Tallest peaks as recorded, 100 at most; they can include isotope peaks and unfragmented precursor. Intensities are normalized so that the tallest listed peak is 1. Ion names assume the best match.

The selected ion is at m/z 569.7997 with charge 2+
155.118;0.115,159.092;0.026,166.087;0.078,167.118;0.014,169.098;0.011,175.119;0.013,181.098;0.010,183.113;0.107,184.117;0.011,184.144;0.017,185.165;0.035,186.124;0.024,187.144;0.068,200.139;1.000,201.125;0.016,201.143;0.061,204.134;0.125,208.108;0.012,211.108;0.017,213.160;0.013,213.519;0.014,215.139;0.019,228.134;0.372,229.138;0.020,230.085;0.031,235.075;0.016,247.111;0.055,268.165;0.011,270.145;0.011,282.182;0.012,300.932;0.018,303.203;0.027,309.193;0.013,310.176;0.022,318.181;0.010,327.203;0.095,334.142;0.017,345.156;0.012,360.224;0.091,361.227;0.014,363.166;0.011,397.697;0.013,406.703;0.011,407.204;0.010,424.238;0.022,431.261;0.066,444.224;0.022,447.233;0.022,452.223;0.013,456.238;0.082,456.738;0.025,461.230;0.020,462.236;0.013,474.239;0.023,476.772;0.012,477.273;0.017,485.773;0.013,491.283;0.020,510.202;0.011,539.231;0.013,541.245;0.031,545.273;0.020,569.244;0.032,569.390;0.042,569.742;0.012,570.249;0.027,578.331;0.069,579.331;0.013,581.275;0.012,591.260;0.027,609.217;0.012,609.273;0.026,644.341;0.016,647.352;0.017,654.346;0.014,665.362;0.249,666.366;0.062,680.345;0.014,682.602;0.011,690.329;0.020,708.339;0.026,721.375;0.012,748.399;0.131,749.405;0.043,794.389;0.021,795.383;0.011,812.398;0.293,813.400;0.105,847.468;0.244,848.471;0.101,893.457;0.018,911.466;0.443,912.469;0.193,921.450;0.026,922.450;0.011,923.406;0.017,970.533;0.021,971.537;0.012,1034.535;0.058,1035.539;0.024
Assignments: y2+ +GK 204.134, y3+ +V 303.203, y4+ +G 360.224, y5+ +A 431.261, y6+ +F 578.331, y7+ +S 665.362, y8+ +M[Oxidation] 812.398, y8++ 406.703, y9+ +V 911.466, y9++ 456.238, b2+ +NI 228.134, b3+ +V 327.203, b4+ +M[Oxidation] 474.239, b6+ +SF 708.339, y2-H2O+ 186.124, y7-H2O+ 647.352, y8-CH4SO+ 748.399, y8-H2O+ 794.389, y8-H2O++ 397.697, y9-CH4SO+ 847.468, y9-H2O+ 893.457, y9-CH4SO++ 424.238, y9-H2O++ 447.233, b2-NH3+ 211.108, b3-H2O+ 309.193, b3-NH3+ 310.176, b6-CH4SO+ 644.341, b6-H2O+ 690.329, a2+ 200.139, a6+ 680.345, internal IV-CO 185.165, internal IV 213.160, internal M[Oxidation]S 235.075, internal VM[Oxidation] 247.111, internal VM[Oxidation]S 334.142, internal SFAG 363.166, a2+ iso1 201.143, b2+ iso1 229.138, y4+ iso1 361.227, y8++ iso1 407.204, y9++ iso1 456.738, y6+ iso1 579.331, y7+ iso1 666.366, y8-CH4SO+ iso1 749.405, y8+ iso1 813.400, y9-CH4SO+ iso1 848.471, y9+ iso1 912.469
Ranking: {"NIVM[Oxidation]SFAGVGK": "near certain"}
Modified residues: oxidation on M4; Backbone bonds with an ion: 8 of 10; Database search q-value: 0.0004; Observed mass: 1137.585 Da

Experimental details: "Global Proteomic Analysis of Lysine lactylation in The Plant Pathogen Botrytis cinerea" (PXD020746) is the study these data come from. Experimental condition: organism: Botrytis cinerea; strain: B05.10; material: mycelium; genotype: wild type; medium: YEPD; extract: anti-lactyllysine enriched tryptic peptides. Protease for the digest: trypsin. Setup: Q Exactive HF, HCD.